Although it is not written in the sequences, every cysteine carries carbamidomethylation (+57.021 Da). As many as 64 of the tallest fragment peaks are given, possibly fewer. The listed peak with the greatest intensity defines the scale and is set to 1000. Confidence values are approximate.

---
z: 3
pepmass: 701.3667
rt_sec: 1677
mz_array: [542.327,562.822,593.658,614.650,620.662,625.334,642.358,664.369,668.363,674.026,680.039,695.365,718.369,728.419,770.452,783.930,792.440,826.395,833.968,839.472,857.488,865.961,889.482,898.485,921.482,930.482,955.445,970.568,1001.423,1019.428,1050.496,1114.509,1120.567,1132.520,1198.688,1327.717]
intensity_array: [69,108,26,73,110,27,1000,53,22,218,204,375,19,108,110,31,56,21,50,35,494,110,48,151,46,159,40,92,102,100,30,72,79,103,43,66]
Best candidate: EIEM[+15.9949]QKEDLLSKPEQIR, probability 0.99
PTMs: oxidation on M4 | Chemical formula: C89H152N24O32S | Precursor error: +2.7 ppm | Matched intensity: 76% | Bonds covered: 11 of 16 | Order taken from the database: E1-I2, P13-R17
Peak identities:
642.358: y5
857.488: y7
695.365: precursor-H2O 3+
930.482: y15 2+
898.485: y15-CH4SO 2+
770.452: y6
865.961: y14 2+
728.419: y12 2+
1132.520: b9
1001.423: b8-H2O
1019.428: b8
970.568: y8
1114.509: b9-H2O
542.327: y9 2+
1327.717: y11
792.440: y13 2+
664.369: y11 2+
921.482: y15-H2O 2+
1198.688: y10
839.472: y7-H2O
783.930: y13-NH3 2+
625.334: y5-NH3

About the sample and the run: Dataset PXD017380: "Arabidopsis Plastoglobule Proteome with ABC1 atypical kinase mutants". Species of origin: Arabidopsis thaliana. Sample details: strain: Col-0; time: 2.5 weeks growth; medium: soil, 16 hour photoperiod. The protein sample was treated with trypsin for digestion. Data were collected on Q Exactive.